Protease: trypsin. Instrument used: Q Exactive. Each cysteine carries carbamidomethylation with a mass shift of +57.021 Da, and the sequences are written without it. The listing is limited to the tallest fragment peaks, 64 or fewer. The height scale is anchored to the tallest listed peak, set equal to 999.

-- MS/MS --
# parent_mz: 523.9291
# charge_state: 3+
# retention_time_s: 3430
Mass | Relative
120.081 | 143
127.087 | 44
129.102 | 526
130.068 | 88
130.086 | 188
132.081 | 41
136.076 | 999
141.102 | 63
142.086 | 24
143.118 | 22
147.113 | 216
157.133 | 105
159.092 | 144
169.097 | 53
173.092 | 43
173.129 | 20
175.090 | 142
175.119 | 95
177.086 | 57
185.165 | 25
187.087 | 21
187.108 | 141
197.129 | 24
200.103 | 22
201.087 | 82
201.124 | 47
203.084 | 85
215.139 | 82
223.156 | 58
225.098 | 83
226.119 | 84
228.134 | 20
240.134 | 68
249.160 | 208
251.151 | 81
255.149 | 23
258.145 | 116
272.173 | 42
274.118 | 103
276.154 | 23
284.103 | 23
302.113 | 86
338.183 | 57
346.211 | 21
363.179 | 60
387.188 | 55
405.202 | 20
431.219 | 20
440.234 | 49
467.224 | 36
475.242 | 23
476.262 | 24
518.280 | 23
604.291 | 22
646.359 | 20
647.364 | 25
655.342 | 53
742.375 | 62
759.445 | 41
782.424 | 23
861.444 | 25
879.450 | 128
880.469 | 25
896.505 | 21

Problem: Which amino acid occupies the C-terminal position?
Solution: Lysine, i.e. K.

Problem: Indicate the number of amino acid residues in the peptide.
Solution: Residue count: 12.

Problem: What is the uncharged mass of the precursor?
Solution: 1568.765 Da [(m/z − 1.00728) × 3].

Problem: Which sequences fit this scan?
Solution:
1) YLDWIHSHIEEK [99%]

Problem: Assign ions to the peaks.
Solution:
imm. Y	136.076
y1-H2O	129.102
y1	147.113
a2	249.160
y1-NH3	130.086
imm. W	159.092
y2-H2O	258.145
internal DW-CO	274.118
y2-NH3++	130.068
internal DW	302.113
internal HS	225.098
internal IH	251.151
y6	742.375
y6-NH3++	363.179
internal IH-CO	223.156
internal IHS	338.183
y3-H2O	387.188
y5	655.342
internal SHIE	467.224
y2	276.154
internal IHSH	475.242
y4	518.280
y3	405.202
y7-H2O++	431.219